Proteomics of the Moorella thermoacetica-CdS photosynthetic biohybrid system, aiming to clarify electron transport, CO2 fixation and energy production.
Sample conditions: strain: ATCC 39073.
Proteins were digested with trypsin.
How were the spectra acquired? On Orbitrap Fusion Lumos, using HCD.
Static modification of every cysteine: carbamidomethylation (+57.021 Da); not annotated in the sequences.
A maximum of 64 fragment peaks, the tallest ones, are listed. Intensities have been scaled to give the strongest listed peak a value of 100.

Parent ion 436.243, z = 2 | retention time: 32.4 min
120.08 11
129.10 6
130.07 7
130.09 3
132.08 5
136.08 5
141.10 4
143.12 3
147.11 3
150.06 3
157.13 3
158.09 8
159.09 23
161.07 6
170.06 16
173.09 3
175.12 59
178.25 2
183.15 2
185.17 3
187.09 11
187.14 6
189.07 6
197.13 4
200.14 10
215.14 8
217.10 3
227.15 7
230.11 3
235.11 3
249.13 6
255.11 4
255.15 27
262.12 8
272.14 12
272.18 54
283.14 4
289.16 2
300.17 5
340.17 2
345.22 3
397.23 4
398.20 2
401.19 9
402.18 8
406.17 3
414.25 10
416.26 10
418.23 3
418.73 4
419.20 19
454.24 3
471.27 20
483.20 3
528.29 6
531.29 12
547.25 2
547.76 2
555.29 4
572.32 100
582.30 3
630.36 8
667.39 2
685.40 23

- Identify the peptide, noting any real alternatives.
  WITGPAAR
Posterior probability: 99%
Other candidates: none close

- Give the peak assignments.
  {"572.32": "y6", "175.12": "y1", "272.18": "a2", "685.40": "y7", "159.09": "Imm-W", "471.27": "y5", "414.25": "y4", "158.09": "y1-NH3", "215.14": "int IT", "187.14": "int IT-CO", "300.17": "b2", "197.13": "int IT-H2O", "555.29": "b5", "454.24": "y5-NH3", "667.39": "y7-H2O"}
Further peaks fit a co-eluting peptide: EIVDAGLR (2+), giving y3 345.22, y4 416.26, y5 531.29, y6 630.36